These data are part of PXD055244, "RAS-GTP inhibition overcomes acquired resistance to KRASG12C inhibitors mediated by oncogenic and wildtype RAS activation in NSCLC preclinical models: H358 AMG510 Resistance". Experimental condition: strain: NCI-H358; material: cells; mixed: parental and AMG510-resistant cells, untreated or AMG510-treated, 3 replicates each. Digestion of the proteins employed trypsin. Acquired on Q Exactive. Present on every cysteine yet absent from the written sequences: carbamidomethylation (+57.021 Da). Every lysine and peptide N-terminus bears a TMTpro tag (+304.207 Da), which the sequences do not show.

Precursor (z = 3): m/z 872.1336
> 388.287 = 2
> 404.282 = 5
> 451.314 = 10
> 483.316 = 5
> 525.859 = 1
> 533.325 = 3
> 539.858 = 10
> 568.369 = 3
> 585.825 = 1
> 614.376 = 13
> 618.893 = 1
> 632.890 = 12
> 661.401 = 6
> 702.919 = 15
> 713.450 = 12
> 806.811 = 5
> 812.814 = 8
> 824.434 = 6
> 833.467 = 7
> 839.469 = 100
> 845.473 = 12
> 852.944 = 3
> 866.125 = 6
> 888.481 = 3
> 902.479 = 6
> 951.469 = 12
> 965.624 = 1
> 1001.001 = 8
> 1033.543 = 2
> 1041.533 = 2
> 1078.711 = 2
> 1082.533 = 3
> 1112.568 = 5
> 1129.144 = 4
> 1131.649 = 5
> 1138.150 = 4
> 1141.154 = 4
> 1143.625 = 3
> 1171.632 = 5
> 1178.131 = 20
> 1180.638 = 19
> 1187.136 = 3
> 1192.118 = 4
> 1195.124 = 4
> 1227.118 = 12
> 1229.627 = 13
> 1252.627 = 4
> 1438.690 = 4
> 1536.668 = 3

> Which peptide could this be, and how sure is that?
VEKIGEGT[Phospho]Y[Phospho]GVVYK
Confidence in the match: confident

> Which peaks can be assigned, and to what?
- prec-H3PO4^3, 839.469
- b8-H3PO4^2, 702.919
- y2, 614.376
- y3, 713.450
- b6^2, 632.890
- b11^2, 951.469
- b4^2, 539.858
- y1, 451.314
- b12^2, 1001.001
- prec-H2O^3, 866.125
- b9-H3PO4^2, 824.434
- b11-H3PO4^2, 902.479
- b7^2, 661.401
- y6, 1112.568
- b3^2, 483.316
- b1, 404.282
- y10-H3PO4, 1438.690
- y8-H3PO4, 1252.627
- b5^2, 568.369
- b10-H3PO4^2, 852.944
- y10, 1536.668
- b13^2, 1082.533
- b2, 533.325
- b13-H3PO4^2, 1033.543
- b4, 1078.711
- y12^2, 1041.533
- b3, 965.624

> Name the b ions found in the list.
b1, b2, b3, b4, b5, b6, b7, b11, b12 and b13.